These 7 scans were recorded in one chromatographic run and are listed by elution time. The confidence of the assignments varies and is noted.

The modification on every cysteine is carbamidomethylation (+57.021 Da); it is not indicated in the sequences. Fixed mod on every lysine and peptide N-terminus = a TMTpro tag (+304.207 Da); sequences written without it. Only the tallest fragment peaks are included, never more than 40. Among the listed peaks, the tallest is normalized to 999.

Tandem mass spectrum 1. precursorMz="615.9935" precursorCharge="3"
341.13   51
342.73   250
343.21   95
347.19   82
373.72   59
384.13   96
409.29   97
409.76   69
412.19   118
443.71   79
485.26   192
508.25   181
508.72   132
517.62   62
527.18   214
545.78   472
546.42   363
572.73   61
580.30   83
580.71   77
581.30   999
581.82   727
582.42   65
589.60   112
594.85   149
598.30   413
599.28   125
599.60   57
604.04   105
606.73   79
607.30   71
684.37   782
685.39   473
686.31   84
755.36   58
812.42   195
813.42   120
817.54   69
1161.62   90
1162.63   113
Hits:
#1 QAELASEGAPPDTVR as its M+1 isotope (confidence 85%)
PTMs: only the fixed ones
Formula: C72[13C]7H130N20[15N]2O28
Order not shown by the fragments: Q1-E3, S6-E7, P10-R15
Peak annotations: 581.30 [b_9++], 684.37 [y_6+], 545.78 [b_8++], 342.73 [y_6++], 812.42 [y_8+], 508.25 [b_7-H2O++], 813.42 [y_8+ iso1], 409.29 [b_5++], 1161.62 [b_9+], 606.73 [y_12++], 817.54 [b_5+], 517.62 [b_7++], 373.72 [b_4++], 755.36 [y_7+]

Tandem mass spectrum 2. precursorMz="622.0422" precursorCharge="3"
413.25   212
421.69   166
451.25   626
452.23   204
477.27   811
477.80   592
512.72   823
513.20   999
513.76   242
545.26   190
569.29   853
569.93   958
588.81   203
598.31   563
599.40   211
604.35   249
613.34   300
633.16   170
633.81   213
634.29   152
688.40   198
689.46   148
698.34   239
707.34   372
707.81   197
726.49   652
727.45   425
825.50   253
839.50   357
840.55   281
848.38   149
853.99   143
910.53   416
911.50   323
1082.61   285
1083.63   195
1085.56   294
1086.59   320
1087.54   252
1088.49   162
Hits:
#1 AIAQHQAIQFK as its M+1 isotope (confidence 99%)
PTMs: only the fixed ones
Formula: C73[13C]14H141N19[15N]4O21
Order not shown by the fragments: A1-Q4
Peak annotations: 513.20 [b_7++], 569.29 [b_8++], 477.27 [b_6++], 726.49 [y_3+], 451.25 [y_1+], 598.31 [y_2+], 910.53 [y_5+], 707.34 [b_10++], 839.50 [y_4+], 825.50 [b_5+], 698.34 [b_10-NH3++ or b_10-H2O++], 633.81 [b_9++], 413.25 [b_5++], 599.40 [y_2+ iso1], 452.23 [y_1+ iso1], 588.81 [y_7++], 688.40 [b_4+]

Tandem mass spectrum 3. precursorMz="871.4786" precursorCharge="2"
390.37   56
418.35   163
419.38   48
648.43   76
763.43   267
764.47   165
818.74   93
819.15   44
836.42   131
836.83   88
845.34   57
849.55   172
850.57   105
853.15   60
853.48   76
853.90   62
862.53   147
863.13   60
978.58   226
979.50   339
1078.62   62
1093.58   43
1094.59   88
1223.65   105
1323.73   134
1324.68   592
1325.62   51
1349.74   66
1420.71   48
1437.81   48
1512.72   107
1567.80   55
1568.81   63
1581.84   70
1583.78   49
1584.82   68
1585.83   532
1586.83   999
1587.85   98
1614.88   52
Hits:
#1 ITEDTN[Deamidated]VTAVAFR (confidence 50%)
Peak annotations: 1324.68 [y_12+], 979.50 [y_9+], 763.43 [b_4+ or y_7+], 418.35 [b_1+], 862.53 [p-H2O++], 836.42 [a_5+], 1223.65 [y_11+], 1094.59 [y_10+], 648.43 [b_3+], 1349.74 [b_10+], 1568.81 [b_12+ iso1], 1078.62 [b_7+], 390.37 [a_1+], 1567.80 [b_12+], 1325.62 [y_12+ iso1], 419.38 [b_1+ iso1], 1420.71 [b_11+]

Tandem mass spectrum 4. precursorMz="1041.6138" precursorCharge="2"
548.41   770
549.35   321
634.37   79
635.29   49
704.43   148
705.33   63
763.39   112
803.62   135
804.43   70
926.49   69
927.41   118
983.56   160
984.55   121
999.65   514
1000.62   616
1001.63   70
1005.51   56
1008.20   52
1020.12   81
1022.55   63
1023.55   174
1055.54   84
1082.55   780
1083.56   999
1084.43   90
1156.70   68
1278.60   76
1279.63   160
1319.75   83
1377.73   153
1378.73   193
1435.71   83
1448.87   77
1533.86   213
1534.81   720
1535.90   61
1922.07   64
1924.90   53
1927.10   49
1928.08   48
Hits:
#1 LTDEYGVPVVGVPK as its M+1 isotope (confidence 99%)
PTMs: only the fixed ones
Formula: C84[13C]14H159N17[15N]4O27
Order not shown by the fragments: L1-D3, P8-V9, G11-V12, P13-K14
Peak annotations: 1082.55 [b_7+], 548.41 [y_2+], 999.65 [y_7+], 549.35 [y_2+ iso1], 1533.86 [b_12+], 983.56 [b_6+], 1377.73 [b_10+], 704.43 [y_4+], 803.62 [y_5+], 984.55 [b_6+ iso1], 763.39 [b_4+], 634.37 [b_3+], 1278.60 [b_9+], 804.43 [y_5+ iso1], 926.49 [b_5+], 705.33 [y_4+ iso1]

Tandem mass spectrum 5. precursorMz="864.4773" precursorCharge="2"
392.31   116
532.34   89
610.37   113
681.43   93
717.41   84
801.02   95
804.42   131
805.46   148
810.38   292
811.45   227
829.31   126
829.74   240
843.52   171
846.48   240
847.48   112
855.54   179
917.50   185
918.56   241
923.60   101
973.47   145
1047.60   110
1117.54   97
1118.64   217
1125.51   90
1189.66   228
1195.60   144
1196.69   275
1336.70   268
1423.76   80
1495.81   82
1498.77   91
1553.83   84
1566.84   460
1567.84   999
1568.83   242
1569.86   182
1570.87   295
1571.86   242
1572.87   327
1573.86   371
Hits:
#1 SFAAELSGGAPFLR as its M+1 isotope (confidence 99%)
PTMs: only the fixed ones
Formula: C73[13C]7H124N18[15N]2O22
Order not shown by the fragments: F2-A3, G8-A10, P11-R14
Peak annotations: 810.38 [b_5+], 917.50 [y_9+], 1195.60 [b_10+], 804.42 [y_8+], 392.31 [b_1+], 610.37 [b_3+], 923.60 [b_6+], 1117.54 [y_11+], 681.43 [b_4+], 532.34 [y_4+], 717.41 [y_7+]

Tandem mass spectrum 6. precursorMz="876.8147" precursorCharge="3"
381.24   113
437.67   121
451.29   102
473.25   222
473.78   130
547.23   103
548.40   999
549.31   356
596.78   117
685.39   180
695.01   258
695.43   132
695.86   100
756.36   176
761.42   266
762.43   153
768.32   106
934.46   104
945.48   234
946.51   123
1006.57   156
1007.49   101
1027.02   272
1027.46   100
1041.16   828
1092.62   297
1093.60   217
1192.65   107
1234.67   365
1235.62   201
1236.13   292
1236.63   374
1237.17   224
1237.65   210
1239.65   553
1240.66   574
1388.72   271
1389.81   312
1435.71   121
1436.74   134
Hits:
#1 QAQELAFFPVWSYAHPK as its M+1 isotope (confidence 99%)
PTMs: only the fixed ones
Formula: C114[13C]14H185N25[15N]4O30
Order not shown by the fragments: Q1-E4, L5-A6, P9-V10, S12-Y13
Peak annotations: 548.40 [y_2+], 1239.65 [b_8+], 549.31 [y_2+ iso1], 1092.62 [b_7+], 1388.72 [y_9+], 761.42 [b_4+], 695.01 [y_9++], 945.48 [b_6+], 473.25 [b_6++], 1093.60 [b_7+ iso1], 685.39 [y_3+], 756.36 [y_4+], 1006.57 [y_6+], 762.43 [b_4+ iso1], 1436.74 [b_10+ iso1], 946.51 [b_6+ iso1], 1435.71 [b_10+], 596.78 [y_7++], 381.24 [b_4++], 1192.65 [y_7+], 768.32 [y_10++], 934.46 [y_13++], 451.29 [y_1+], 1007.49 [y_6+ iso1]

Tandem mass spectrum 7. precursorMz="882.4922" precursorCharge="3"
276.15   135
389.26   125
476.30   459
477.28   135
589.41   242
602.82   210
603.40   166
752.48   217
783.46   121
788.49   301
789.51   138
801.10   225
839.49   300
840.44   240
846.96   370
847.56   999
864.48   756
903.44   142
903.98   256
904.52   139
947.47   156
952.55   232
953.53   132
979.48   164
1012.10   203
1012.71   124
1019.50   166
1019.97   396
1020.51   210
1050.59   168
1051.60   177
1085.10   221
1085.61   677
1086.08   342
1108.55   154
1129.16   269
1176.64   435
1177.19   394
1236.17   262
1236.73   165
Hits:
#1 DVVAVYVTAGADQVLSYLSLTR as its M+1 isotope (confidence 99%)
PTMs: only the fixed ones
Formula: C113[13C]7H195N27[15N]2O37
Order not shown by the fragments: D1-V5, T8-Q13
Peak annotations: 847.56 [y_16++], 476.30 [y_4+], 846.96 [b_14++], 788.49 [b_5+], 839.49 [y_7+], 1236.17 [b_21++], 903.98 [b_15++], 589.41 [y_5+], 952.55 [y_8+], 1085.10 [b_18++], 752.48 [y_6+], 1051.60 [y_9+], 1050.59 [b_7+], 1019.50 [b_17-H2O++], 947.47 [b_16++], 789.51 [b_5+ iso1], 276.15 [y_2+], 477.28 [y_4+ iso1], 953.53 [y_8+ iso1], 389.26 [y_3+]

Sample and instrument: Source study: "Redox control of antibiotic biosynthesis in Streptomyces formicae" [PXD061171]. Species of origin: Streptomyces formicae. Peptides were generated by digestion with trypsin. Instrument and fragmentation method: Orbitrap Eclipse, CID. Fragments were measured at unit resolution, so match them within 0.5 m/z.